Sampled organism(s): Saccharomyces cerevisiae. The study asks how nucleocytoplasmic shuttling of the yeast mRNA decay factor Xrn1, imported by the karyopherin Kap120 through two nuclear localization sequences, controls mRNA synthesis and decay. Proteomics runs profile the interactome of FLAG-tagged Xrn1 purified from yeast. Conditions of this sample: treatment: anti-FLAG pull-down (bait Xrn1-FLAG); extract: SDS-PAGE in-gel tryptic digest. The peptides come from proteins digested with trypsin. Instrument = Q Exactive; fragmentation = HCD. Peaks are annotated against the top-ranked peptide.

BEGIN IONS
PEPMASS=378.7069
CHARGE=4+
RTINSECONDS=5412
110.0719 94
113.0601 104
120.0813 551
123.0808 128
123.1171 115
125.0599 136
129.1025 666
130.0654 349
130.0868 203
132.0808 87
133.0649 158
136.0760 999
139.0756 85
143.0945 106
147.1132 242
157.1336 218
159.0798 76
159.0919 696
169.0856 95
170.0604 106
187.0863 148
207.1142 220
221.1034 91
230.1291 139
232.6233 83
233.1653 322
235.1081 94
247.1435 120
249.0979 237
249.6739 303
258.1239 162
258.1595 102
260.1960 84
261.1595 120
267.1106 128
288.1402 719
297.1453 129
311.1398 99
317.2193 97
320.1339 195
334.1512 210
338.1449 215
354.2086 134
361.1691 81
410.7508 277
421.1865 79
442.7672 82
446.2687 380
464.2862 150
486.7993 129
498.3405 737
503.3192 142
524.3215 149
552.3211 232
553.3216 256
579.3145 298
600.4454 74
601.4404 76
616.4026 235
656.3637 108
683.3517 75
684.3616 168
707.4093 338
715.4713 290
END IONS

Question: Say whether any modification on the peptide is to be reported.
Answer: Nope.

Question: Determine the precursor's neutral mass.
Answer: 1510.798 Da, the result of (m/z minus 1.00728) times 4.

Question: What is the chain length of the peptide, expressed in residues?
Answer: It contains 13 residues.

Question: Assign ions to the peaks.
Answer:
- 147.11: y1 +K
- 260.20: y2 +I
- 317.22: y3 +G
- 464.29: y4 +F
- 579.31: y5 +D
- 707.41: y6 +K
- 354.21: y6(2+)
- 410.75: y7(2+) +L
- 446.27: y8(2+) +A
- 267.11: b2 +EH
- 338.14: b3 +A
- 311.14: b5(2+) +PW
- 683.35: b12(2+)
- 129.10: y1-H2O
- 130.09: y1-NH3
- 249.10: b2-H2O
- 320.13: b3-H2O
- 110.07: imm H
- 120.08: imm F
- 159.09: imm W

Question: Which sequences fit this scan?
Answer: EHAPWALKDFGIK [very strong]

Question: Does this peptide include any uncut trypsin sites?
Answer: 1, C-terminal to K8.